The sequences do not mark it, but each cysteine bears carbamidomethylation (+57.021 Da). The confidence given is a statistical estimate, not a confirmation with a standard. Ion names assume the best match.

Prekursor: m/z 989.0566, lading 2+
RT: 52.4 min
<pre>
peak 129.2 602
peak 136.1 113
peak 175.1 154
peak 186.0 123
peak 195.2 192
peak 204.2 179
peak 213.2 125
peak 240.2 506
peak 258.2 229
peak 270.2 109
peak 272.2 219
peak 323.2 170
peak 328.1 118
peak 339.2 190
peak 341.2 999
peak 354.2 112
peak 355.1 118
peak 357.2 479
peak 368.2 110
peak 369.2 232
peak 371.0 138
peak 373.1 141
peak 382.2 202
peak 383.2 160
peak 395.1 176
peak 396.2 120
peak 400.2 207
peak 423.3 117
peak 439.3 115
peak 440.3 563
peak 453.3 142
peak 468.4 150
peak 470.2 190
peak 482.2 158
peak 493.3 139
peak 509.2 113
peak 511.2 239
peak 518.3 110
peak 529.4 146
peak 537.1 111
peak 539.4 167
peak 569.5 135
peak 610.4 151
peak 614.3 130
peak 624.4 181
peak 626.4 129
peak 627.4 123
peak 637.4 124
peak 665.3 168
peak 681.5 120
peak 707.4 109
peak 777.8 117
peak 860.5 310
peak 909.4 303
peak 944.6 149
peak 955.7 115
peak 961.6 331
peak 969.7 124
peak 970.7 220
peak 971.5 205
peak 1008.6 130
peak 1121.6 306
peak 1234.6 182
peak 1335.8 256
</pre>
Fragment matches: 204.2 y2 +GK, 341.2 y3 +H, 440.3 y4 +V, 539.4 y5 +V, 610.4 y6 +A, 681.5 y7 +A, 909.4 y9 +NN, 1008.6 y10 +V, 1121.6 y11 +L, 1234.6 y12 +I, 1335.8 y13 +T, 860.5 y17^2, 258.2 b2 +EK, 357.2 b3 +V, 529.4 b5 +GD, 969.7 b9, 129.2 y1-H2O, 323.2 y3-H2O, 423.3 y4-NH3, 240.2 b2-H2O, 339.2 b3-H2O, 511.2 b5-H2O, 624.4 b6-H2O, 614.3 a6
Leading candidate: EKVGDITILVNNAAVVHGK (0.99)
Mods: none
Monoisotopic mass: 1976.1055 Da
Error: -3.5 ppm
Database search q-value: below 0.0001
Precursor neutral mass: 1976.099 Da

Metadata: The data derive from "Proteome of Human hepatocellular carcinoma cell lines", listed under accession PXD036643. This sample is of Homo sapiens origin. Sample details: run type: fraction series; strain: HCCLM3; material: cultured cells; health: hepatocellular carcinoma; medium: DMEM with 10% fetal bovine serum; extract: whole-cell lysate tryptic peptides, high-pH reversed-phase fractionated; fraction: 6. Cleaved with trypsin. Spectra from Q Exactive HF, fragmentation method HCD. MS2 resolution: low (0.5 m/z tolerance).